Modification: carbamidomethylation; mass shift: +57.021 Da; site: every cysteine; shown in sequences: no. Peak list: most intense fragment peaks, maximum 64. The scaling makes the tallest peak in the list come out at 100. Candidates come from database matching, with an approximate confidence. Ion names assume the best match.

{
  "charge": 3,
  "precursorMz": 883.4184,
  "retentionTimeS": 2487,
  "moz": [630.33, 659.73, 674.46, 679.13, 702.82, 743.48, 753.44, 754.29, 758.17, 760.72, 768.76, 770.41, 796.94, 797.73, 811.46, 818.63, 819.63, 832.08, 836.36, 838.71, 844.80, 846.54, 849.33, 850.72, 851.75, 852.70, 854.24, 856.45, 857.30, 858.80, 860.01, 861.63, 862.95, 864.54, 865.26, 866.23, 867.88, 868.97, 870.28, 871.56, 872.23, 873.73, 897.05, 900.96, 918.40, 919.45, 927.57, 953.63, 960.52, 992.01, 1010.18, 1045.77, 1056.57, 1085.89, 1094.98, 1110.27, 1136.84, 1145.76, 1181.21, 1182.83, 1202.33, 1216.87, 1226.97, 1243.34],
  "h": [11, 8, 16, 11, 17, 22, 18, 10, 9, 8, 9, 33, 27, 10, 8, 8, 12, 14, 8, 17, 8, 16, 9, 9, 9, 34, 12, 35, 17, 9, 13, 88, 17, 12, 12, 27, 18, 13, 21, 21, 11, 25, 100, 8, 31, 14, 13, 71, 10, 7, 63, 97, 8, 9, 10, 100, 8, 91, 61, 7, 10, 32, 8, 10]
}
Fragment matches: {"630.33": "b7", "702.82": "y13 2+", "743.48": "b8", "753.44": "y14 2+", "796.94": "y15 2+", "811.46": "y24 3+", "856.45": "b9", "857.30": "b9 isotope", "861.63": "y16 2+", "866.23": "b18 2+", "897.05": "y17 2+", "918.40": "y8", "919.45": "y8 isotope", "927.57": "b10", "953.63": "y18 2+", "1010.18": "y19 2+", "1045.77": "y20 2+", "1056.57": "b11", "1110.27": "y21 2+", "1145.76": "y22 2+", "1181.21": "y23 2+", "1202.33": "b24 2+", "1216.87": "y24 2+"}
Likeliest peptide: DTAAAEALLAESTGGEDKPTEESEVK
How sure: 0.99
Other possibilities: n/a
Mods: none | Elemental formula: C109H178N28O48 | Calculated monoisotopic mass: 2647.2348 Da | Matched intensity: 65% | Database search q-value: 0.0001 | Residues the ladder does not order: D1-T2, G14-K18, P19-E24, V25-K26

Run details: Organism(s): Trypanosoma brucei brucei TREU927. Affinity-purified small subunit assembly intermediate of the Trypanosoma brucei mitochondrial ribosome was analysed by LC-MS/MS to inventory mitoribosomal proteins and maturation factors. The inventory supported a cryo-EM structure. No comparison groups are designed. Recorded for this sample: strain: TREU927; material: affinity-purified mitoribosomal small subunit assembly intermediate. The digest was prepared with trypsin. The measurements were made on LTQ Orbitrap Elite. MS2 resolution: low (0.5 m/z tolerance).